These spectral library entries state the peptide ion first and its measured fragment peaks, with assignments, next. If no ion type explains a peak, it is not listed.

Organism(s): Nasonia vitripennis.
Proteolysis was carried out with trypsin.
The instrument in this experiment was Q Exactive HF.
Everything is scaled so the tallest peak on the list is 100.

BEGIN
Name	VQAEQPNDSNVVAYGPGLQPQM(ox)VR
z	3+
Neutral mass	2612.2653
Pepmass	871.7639
ProductMz,height,Ion
200.139,30,a2+
212.103,8,int(PN)
226.118,9,int(QP)
228.134,37,b2+
268.165,11,int(PGL)
299.170,13,b3+
329.145,18,int(QAE)
396.224,12,int(PGLQ)
428.213,13,b4+
521.279,49,y9++
528.203,12,int(PNDSN)
549.789,17,y10++
556.272,32,b5+
582.337,33,y5-CH4SO+
627.271,23,int(PNDSNV)
631.319,8,y11++
646.333,100,y5+
774.392,42,y6+
887.480,9,y7+
944.499,10,y8+
977.552,42,y9-CH4SO+
1034.572,29,y10-CH4SO+
1041.550,72,y9+
1066.450,8,b10-NH3+
1083.468,33,b10+
1098.570,62,y10+
1182.536,32,b11+
1261.637,27,y11+
1268.680,14,y12-CH4SO+
1332.672,25,y12+
1431.742,10,y13+
END
Conf.: very strong, 99%